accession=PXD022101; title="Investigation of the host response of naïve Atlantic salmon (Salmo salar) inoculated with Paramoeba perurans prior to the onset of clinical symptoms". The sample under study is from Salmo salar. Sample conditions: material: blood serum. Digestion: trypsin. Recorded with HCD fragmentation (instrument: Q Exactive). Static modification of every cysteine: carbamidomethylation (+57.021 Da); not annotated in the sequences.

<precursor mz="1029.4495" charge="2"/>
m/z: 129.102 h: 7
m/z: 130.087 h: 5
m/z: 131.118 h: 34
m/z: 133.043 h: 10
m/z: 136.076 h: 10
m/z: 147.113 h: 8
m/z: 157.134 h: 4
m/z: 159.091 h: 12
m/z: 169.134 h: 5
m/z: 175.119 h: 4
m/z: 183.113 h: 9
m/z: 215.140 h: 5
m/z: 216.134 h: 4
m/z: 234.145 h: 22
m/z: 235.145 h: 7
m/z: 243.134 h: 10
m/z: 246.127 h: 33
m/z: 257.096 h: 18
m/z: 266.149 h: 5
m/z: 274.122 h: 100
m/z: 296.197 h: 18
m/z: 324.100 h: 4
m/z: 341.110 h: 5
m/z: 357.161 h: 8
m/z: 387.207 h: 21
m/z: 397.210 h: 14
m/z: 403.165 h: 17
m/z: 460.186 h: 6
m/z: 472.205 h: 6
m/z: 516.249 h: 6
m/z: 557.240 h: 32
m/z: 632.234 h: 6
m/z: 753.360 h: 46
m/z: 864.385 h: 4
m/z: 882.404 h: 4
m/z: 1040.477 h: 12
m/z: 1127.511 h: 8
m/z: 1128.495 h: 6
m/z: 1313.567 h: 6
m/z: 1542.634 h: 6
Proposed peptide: ICLEGGDWSGTEPVCYSK
P(correct): 99%
Other candidates: nothing close
Mods: only the fixed ones
Precursor mass error: -1.3 ppm
Matched intensity: 74%
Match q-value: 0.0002
Measured neutral mass: 2056.884 Da
Residues whose order the peaks leave open: I1-C2, G5-W8, G10-T11, P13-V14
Labelled peaks: {"147.113": "y1", "234.145": "y2", "397.210": "y3", "557.240": "y4", "753.360": "y6", "882.404": "y7", "1040.477": "y9", "1127.511": "y10", "274.122": "b2", "387.207": "b3", "516.249": "b4", "129.102": "y1-H2O", "130.087": "y1-NH3", "216.134": "y2-H2O", "246.127": "a2", "215.140": "int LE-CO", "243.134": "int LE", "324.100": "int CY", "357.161": "int PVC", "403.165": "int CLE", "460.186": "int CLEG", "133.043": "immonium C(cam)", "136.076": "immonium Y", "159.091": "immonium W"}